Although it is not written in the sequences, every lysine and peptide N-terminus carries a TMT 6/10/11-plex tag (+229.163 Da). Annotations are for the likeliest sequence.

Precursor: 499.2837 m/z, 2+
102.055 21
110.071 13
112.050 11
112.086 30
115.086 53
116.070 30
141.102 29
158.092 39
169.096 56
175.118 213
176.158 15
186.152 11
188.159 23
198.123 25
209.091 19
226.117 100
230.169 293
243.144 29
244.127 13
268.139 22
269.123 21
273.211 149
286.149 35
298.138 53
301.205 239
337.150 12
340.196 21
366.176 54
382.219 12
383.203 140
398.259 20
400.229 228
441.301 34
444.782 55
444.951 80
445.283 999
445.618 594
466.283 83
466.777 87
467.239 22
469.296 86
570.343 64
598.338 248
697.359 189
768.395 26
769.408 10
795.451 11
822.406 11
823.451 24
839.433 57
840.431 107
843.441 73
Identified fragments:
y1+ +R	175.118
y3+ +PQ	400.229
y6+ +PAE	697.359
b1+ +A	301.205
b2+ +P	398.259
b3+ +A	469.296
b4+ +E	598.338
b6+ +PQ	823.451
y1-NH3+	158.092
y2-NH3+	286.149
y3-H2O+	382.219
y3-NH3+	383.203
a1+	273.211
a3+	441.301
a4+	570.343
a6+	795.451
int. PAE	298.138
imm E	102.055
imm R-NH3	112.086
whole tag	230.169
Putative peptide: APAEPQR (fairly confident, 90%)
Formula: C40[13C]4H73N12[15N]O13; Precursor error: -2.7 ppm; Order not shown by the fragments: P5-Q6

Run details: Proteolytic enzyme: trypsin. Fragmentation by HCD.